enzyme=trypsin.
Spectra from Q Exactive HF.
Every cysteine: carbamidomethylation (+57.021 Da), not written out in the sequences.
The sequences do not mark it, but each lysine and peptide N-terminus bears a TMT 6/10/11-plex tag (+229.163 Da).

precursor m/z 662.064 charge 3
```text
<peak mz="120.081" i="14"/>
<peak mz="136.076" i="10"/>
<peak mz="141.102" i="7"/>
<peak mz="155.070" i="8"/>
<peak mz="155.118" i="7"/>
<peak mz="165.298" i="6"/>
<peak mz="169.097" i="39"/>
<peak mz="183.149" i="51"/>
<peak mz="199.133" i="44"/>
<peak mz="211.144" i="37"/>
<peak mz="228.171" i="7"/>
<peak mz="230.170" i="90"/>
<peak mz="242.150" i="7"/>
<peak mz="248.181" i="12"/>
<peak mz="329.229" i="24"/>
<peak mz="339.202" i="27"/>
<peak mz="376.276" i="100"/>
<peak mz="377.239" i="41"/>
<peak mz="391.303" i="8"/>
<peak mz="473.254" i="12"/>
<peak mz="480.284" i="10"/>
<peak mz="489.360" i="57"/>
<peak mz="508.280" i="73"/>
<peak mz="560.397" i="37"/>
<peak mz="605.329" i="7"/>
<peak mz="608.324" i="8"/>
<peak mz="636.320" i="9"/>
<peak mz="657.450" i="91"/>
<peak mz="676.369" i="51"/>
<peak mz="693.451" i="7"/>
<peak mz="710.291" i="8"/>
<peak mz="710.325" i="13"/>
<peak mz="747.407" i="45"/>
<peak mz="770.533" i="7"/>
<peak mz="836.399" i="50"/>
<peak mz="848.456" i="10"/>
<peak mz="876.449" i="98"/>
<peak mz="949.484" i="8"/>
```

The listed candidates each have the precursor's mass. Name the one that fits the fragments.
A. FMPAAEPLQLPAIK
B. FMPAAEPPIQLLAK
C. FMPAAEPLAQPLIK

Final answer: A, FMPAAEPLQLPAIK.

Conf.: high, 99%
Ion assignments:
120.081,imm(F)
141.102,int. PA-CO
169.097,int. PA
183.149,int. PL-CO
211.144,int. PL
230.170,tag ion
242.150,int. LQ
329.229,y4 2+
339.202,int. PLQ
376.276,y1
377.239,b1
480.284,a2
489.360,y2
508.280,b2
560.397,y3
605.329,b3
657.450,y4
676.369,b4
747.407,b5
770.533,y5
848.456,a6
876.449,b6